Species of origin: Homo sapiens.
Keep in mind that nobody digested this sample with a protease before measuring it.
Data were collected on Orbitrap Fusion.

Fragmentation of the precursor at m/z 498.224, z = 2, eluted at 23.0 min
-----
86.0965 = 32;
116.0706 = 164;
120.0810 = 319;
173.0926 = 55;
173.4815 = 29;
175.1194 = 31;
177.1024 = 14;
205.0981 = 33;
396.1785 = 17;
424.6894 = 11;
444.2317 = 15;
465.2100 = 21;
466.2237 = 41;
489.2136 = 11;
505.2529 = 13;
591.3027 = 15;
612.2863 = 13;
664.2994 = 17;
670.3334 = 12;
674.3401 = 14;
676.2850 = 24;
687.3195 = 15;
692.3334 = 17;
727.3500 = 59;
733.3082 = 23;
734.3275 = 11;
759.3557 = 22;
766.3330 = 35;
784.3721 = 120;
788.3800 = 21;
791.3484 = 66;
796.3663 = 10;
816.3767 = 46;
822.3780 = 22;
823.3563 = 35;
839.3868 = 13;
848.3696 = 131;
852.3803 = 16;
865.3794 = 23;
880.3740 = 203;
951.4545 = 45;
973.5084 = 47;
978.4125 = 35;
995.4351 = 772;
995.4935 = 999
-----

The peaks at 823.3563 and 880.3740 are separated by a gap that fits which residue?
The residue mass of glycine (G) is 57.0215, which matches the gap of 57.0177.

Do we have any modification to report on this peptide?
Yes, the peptide carries oxidation on M7.

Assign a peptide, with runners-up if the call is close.
FGGSRNM[+15.9949]GGP - 99%

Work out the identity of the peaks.
116.0706 [y1], 120.0810 [imm F], 173.0926 [y2], 177.1024 [a2], 205.0981 [b2], 396.1785 [y8 2+], 424.6894 [y9 2+], 466.2237 [precursor-CH4SO 2+], 489.2136 [precursor-H2O 2+], 505.2529 [b5], 670.3334 [y7-CH4SO], 727.3500 [y8-CH4SO], 734.3275 [y7], 759.3557 [b8-CH4SO], 766.3330 [b7], 784.3721 [y9-CH4SO], 791.3484 [y8], 816.3767 [b9-CH4SO], 823.3563 [b8], 848.3696 [y9], 852.3803 [a9], 880.3740 [b9], 995.4351 [precursor]

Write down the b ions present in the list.
b2, b5, b7, b8 and b9.

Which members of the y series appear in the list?
y1, y2, y7, y8 and y9.

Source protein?
Heterogeneous nuclear ribonucleoproteins A2/B1 (HNRNPA2B1, P22626), residues 321 to 330.